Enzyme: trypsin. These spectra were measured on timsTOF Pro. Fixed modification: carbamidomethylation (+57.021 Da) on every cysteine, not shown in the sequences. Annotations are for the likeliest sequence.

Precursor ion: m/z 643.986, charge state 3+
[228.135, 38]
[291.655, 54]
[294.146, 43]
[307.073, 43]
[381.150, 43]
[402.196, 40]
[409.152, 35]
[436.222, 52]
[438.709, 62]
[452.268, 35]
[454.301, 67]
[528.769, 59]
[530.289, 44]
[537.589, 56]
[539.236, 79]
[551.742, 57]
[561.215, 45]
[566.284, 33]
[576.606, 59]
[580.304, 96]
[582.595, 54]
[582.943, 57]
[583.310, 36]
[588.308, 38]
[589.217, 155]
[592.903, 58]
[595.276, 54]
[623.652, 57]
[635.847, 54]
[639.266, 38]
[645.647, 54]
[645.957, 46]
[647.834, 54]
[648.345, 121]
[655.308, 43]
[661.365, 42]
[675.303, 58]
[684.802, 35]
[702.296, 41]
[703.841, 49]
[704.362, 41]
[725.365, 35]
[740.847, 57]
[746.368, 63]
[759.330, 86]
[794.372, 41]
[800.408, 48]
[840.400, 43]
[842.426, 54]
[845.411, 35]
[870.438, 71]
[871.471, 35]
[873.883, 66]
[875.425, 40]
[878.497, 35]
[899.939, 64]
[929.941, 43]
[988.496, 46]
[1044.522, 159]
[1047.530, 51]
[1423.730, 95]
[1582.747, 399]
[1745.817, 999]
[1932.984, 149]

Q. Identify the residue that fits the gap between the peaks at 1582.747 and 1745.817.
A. Taking the difference yields 163.070, in agreement with tyrosine (Y), residue mass 163.063.

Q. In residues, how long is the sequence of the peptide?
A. 15 amino acid residues.

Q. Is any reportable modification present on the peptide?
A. None to report.

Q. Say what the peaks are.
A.
  1745.817 y13
  1582.747 y12
  1044.522 y8
  589.217 int YCQH
  539.236 int CQHI
  528.769 b9++
  291.655 y4++
  647.834 y10++
  929.941 y14++

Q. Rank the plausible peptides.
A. AIYCQHIGIEYMYIR 95%

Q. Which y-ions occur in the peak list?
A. y4, y8, y10, y12, y13 and y14.

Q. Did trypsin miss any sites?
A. Zero missed sites.